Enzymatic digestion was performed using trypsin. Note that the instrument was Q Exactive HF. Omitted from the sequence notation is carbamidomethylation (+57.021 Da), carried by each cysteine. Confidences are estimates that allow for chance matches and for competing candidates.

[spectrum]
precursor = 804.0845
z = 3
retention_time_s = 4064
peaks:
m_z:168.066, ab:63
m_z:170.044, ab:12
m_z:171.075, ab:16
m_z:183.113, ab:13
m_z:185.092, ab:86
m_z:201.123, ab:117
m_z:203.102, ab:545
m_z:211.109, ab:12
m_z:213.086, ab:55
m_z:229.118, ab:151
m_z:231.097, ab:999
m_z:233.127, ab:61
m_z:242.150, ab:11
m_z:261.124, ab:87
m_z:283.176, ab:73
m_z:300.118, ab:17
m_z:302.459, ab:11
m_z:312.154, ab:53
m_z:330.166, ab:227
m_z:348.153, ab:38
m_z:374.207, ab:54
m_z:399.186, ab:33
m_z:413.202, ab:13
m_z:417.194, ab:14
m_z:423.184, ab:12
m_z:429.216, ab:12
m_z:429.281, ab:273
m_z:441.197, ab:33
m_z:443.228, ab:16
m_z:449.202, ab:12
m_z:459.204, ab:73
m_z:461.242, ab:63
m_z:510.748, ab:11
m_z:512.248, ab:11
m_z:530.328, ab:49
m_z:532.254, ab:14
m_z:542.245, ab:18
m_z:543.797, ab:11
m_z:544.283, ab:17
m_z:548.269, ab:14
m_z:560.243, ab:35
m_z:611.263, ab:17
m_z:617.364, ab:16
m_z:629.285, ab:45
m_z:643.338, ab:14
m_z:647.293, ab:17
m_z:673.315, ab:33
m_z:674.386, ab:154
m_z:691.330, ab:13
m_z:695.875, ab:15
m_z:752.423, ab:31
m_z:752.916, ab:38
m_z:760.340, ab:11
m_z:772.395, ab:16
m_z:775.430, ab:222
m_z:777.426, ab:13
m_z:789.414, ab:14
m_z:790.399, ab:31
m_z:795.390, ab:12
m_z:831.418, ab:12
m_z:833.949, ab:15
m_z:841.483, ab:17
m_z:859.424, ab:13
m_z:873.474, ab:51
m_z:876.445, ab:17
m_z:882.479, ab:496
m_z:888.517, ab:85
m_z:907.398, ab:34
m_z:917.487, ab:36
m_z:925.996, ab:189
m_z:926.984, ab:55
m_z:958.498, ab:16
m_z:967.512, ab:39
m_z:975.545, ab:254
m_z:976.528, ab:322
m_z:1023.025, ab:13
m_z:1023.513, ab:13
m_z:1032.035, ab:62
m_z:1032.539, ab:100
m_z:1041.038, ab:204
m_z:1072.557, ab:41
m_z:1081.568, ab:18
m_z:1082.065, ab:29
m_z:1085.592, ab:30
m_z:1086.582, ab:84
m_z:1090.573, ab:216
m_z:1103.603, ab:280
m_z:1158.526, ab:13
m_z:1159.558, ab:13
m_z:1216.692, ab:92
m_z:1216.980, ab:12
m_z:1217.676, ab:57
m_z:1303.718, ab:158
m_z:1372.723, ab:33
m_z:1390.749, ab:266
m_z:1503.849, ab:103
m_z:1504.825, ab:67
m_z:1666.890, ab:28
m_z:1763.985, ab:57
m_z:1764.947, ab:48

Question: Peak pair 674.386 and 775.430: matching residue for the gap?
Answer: Observed 101.044, residue mass 101.048, matched to threonine (T).

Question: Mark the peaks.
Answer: 231.097 b2; 203.102 a2; 882.479 y17^2; 976.528 y19^2; 1103.603 y11; 429.281 y4; 1390.749 y14; 975.545 y10; 330.166 b3; 775.430 y8; 1090.573 y21^2; 1041.038 y20^2; 925.996 y18^2; 1303.718 y13; 674.386 y7; 229.118 internal-EV; 201.123 internal-LS; 1503.849 y15; 1032.539 y20-NH3^2; 1216.692 y12; 261.124 internal-PY; 185.092 internal-SP; 888.517 y9; 1086.582 y11-NH3; 283.176 internal-PGK; 459.204 b4; 461.242 internal-SPYL; 1032.035 y20-H2O^2; 233.127 internal-PY-CO; 213.086 b2-H2O; 374.207 internal-PYL; 312.154 b3-H2O; 873.474 y17-H2O^2; 530.328 y5; 629.285 b6-H2O; 967.512 y19-H2O^2; 348.153 internal-SPY; 917.487 y18-NH3^2; 907.398 b8; 441.197 b4-H2O; 1372.723 y14-H2O; 752.423 y15^2; 1085.592 y11-H2O; 1082.065 y21-NH3^2; 1666.890 y16; 1081.568 y21-H2O^2; 542.245 b5-H2O; 647.293 b6; 617.364 y6; 695.875 y14^2; 833.949 y16^2; 548.269 internal-PYLSS; 417.194 internal-VETS; 183.113 internal-LS-H2O; 211.109 internal-EV-H2O; 449.202 internal-TSPY; 543.797 y11-NH3^2; 242.150 internal-IQ

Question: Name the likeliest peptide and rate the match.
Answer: TEVETSPYLSSIQSLTGSTPGKK
Assignment confidence: very high

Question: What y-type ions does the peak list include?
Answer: y4, y5, y6, y7, y8, y9, y10, y11, y12, y13, y14, y15, y16, y17, y18, y19, y20 and y21.

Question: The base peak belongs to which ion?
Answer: That's b2 at m/z 231.097, in other words the first 2 residues (TE), charge 1+.